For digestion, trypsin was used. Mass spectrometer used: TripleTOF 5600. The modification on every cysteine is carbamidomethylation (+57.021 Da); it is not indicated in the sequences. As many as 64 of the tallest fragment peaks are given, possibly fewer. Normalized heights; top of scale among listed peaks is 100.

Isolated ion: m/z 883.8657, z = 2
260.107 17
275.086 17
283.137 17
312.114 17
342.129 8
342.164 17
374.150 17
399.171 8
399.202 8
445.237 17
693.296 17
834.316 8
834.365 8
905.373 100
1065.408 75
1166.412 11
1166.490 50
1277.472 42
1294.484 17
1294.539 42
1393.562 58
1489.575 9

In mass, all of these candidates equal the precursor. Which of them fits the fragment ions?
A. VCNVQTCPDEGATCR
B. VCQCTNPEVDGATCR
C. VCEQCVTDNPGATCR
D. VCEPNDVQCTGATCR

A
Counting the matched b and y ions gives 8 for A, 2 for B, 2 for C and 2 for D.

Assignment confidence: very strong, 99%
Identified fragments: b2 = 260.107; PDE internal = 342.129; b3 = 374.150; y6 = 693.296; y14(2+) = 834.316; y8 = 905.373; y9 = 1065.408; y11-17 = 1277.472; y11 = 1294.539; y12 = 1393.562